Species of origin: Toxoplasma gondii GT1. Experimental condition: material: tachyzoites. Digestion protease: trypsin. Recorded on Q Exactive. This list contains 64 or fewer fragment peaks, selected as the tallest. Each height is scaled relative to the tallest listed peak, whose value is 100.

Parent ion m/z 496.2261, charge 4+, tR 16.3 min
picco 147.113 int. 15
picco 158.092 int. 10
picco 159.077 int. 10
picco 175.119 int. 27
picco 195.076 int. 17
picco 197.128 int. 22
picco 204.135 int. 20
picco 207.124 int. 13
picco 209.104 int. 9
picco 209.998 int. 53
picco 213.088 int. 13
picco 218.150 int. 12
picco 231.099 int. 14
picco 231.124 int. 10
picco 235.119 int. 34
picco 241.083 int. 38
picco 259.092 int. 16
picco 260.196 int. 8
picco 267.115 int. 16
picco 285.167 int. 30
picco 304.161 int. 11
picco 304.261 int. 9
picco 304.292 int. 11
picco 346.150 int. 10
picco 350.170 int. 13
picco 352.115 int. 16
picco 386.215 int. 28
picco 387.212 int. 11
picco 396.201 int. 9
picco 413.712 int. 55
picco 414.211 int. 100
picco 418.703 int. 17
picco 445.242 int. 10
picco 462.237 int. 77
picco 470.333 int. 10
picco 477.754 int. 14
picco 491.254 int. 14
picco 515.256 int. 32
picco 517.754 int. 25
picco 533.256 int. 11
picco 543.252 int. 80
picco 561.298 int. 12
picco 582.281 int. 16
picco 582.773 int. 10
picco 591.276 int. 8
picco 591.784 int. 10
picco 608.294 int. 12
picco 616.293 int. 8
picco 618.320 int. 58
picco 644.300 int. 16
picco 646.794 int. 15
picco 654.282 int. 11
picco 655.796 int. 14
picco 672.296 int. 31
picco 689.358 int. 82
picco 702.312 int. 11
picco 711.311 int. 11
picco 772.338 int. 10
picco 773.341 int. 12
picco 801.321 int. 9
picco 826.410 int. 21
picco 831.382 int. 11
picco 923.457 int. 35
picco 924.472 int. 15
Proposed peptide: RAGEEEEEEPHAGGSIER (prob. 0.99)
Elemental formula: C79H124N26O34
Error: -1.0 ppm
Bonds covered: 12 of 17
Protein: Ubiquitin family protein (TGGT1_212820, S7W3R9)
Species: Toxoplasma gondii
Observed mass: 1980.875 Da
Marked peaks:
* 158.09 = y1-NH3
* 175.12 = y1
* 207.12 = int(PH-CO)
* 209.10 = int(HA)
* 231.10 = int(EE-CO)
* 235.12 = int(PH)
* 241.08 = int(EE-H2O)
* 259.09 = int(EE)
* 285.17 = b3
* 304.16 = y2
* 386.22 = a4
* 396.20 = b4-H2O
* 413.71 = y8 2+
* 414.21 = b4
* 462.24 = y9 2+
* 515.26 = a5
* 517.75 = y10-H2O 2+
* 543.25 = b5
* 561.30 = y5
* 582.28 = y11-H2O 2+
* 582.77 = y11-NH3 2+
* 591.28 = y11 2+
* 618.32 = y6
* 644.30 = a6
* 646.79 = y12-H2O 2+
* 654.28 = b6-H2O
* 655.80 = y12 2+
* 672.30 = b6
* 689.36 = y7
* 826.41 = y8
* 923.46 = y9